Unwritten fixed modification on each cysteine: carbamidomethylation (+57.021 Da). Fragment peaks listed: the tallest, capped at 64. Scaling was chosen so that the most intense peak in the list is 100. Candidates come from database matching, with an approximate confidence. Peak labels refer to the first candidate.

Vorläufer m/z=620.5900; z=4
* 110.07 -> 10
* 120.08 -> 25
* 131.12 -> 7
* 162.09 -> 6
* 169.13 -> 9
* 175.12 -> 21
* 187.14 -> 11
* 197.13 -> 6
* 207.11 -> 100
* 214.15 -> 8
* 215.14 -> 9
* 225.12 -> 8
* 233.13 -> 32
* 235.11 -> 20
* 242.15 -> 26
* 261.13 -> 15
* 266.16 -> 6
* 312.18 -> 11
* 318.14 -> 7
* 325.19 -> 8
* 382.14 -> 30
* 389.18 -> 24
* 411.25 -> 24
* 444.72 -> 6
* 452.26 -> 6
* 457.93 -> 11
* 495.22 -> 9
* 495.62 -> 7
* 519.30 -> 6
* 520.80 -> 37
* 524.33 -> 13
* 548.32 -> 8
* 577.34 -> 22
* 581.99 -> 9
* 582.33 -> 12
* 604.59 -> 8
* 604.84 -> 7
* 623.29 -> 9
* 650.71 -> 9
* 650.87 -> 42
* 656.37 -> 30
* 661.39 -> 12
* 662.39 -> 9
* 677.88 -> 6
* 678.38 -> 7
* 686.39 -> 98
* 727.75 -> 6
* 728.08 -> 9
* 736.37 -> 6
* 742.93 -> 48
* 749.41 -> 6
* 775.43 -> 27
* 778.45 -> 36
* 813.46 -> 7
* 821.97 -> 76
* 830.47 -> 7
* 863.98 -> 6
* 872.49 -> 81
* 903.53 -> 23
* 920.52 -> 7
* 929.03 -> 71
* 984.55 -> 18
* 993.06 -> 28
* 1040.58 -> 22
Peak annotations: 175.12 is y1 +R, 312.18 is y2 +H, 411.25 is y3 +V, 524.33 is y4 +I, 661.39 is y5 +H, 775.43 is y6 +N, 903.53 is y7 +K, 452.26 is y7^2+, 1040.58 is y8 +H, 520.80 is y8^2+, 577.34 is y9^2+ +L, 650.87 is y10^2+ +F, 686.39 is y11^2+ +A, 457.93 is y11^3+, 742.93 is y12^2+ +I, 495.62 is y12^3+, 778.45 is y13^2+ +A, 519.30 is y13^3+, 821.97 is y14^2+ +S, 548.32 is y14^3+, 872.49 is y15^2+ +T, 581.99 is y15^3+, 929.03 is y16^2+ +L, 993.06 is y17^2+ +Q, 235.11 is b2 +SF, 382.14 is b3 +M[Oxidation], 495.22 is b4 +L, 623.29 is b5 +Q, 736.37 is b6 +L, 677.88 is y11-17^2+, 813.46 is y14-17^2+, 863.98 is y15-17^2+, 920.52 is y16-17^2+, 984.55 is y17-17^2+, 318.14 is b3-64, 207.11 is a2, 604.59 is parent-64^4+, 187.14 is internal LT-28, 197.13 is internal LT-18, 214.15 is internal LQ-28, 215.14 is internal LT, 233.13 is internal M[Oxidation]L-28, 242.15 is internal LQ, 261.13 is internal M[Oxidation]L, 266.16 is internal HK, 389.18 is internal M[Oxidation]LQ, 110.07 is imm H, 120.08 is imm F, 604.84 is parent-64^4+ M+1, 678.38 is y11-17^2+ M+1
Call: SFM[Oxidation]LQLTSAIAFLHKNHIVHR
Conf.: almost certain
Next best: none
Chemical formula: C113H179N33O28S | Precursor error: -0.4 ppm | Explained intensity: 90% | Measured neutral mass: 2478.331 Da | Residues whose order the peaks leave open: S1-F2

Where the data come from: Taxonomy: Homo sapiens. Protein digestion was performed with trypsin. Which fragmentation method? HCD.